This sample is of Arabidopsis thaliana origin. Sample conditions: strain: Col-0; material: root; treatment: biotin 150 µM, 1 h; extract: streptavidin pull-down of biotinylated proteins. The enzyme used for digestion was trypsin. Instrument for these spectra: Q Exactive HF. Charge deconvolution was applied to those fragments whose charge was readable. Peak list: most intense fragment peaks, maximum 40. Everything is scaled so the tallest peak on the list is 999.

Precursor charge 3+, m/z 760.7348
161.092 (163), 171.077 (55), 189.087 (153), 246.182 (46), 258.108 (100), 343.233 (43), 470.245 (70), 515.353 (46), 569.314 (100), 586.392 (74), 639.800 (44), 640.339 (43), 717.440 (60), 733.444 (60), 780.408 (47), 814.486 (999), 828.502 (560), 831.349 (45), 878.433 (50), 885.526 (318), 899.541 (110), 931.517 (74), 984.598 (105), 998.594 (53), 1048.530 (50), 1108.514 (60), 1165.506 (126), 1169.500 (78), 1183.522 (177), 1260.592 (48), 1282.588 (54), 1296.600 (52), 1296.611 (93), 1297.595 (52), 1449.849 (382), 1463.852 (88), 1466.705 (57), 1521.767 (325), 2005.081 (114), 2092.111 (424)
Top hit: TSSE(me)TSSHPPGTIVAPMAGLVVK 90%
Modifications: methylation on E4; Elemental formula: C99H166N26O33S; Precursor mass error: -0.2 ppm; Explained intensity: 68%; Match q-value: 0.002; Order taken from the database: T1-S2, T5-H8, P9-T12, G19-V21, V22-K23
Peak assignments: [(814.486, "y8"), (2092.111, "y21"), (1449.849, "y15"), (885.526, "y9"), (1183.522, "b12"), (161.092, "a2"), (189.087, "b2"), (1165.506, "b12-H2O"), (2005.081, "y20"), (984.598, "y10"), (258.108, "b3-H2O"), (569.314, "int(PMAGLV)"), (1296.611, "b13"), (586.392, "y6"), (931.517, "y19 2+"), (470.245, "int(PMAGL)"), (717.440, "y7"), (1466.705, "b15"), (171.077, "b2-H2O"), (246.182, "y2"), (515.353, "y5"), (831.349, "b8"), (639.800, "b13-H2O 2+")]